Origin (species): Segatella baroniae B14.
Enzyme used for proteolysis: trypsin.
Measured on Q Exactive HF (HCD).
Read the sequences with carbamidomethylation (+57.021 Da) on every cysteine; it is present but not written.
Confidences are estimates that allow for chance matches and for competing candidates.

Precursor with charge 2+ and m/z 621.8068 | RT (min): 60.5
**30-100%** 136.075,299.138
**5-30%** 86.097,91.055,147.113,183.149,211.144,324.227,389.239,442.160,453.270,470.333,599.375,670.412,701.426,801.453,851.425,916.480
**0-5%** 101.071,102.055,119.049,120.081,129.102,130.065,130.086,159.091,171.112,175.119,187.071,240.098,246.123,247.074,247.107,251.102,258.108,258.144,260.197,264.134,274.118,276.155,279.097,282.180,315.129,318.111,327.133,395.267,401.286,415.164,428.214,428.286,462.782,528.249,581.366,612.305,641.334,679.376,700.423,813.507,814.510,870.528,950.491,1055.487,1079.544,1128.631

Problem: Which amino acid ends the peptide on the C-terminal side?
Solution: K = lysine.

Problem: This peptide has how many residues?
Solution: 10 residues in total.

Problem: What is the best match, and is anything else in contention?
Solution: YYDMAPIIEK
Probability: 99%

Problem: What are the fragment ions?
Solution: y1+ (147.113) | y2+ (276.155) | y3+ (389.239) | y5+ (599.375) | y6+ (670.412) | y7+ (801.453) | y8+ (916.480) | y9+ (1079.544) | b2+ (327.133) | b3+ (442.160) | y1-H2O+ (129.102) | y1-NH3+ (130.086) | y2-H2O+ (258.144) | y5-H2O+ (581.366) | a2+ (299.138) | int PI-CO (183.149) | int PI (211.144) | int DM (247.074) | int YD-CO (251.102) | int YD (279.097) | int API (282.180) | int DMA (318.111) | int PII (324.227) | int APII (395.267) | int DMAP (415.164) | int PIIE (453.270) | Imm-L/I (86.097) | Imm-E (102.055) | Imm-Y (136.075)

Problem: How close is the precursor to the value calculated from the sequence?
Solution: Calculated m/z 621.8074 implies an error of -0.9 ppm.

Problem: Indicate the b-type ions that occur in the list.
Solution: b2 and b3.

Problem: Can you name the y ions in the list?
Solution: y1, y2, y3, y5, y6, y7, y8 and y9.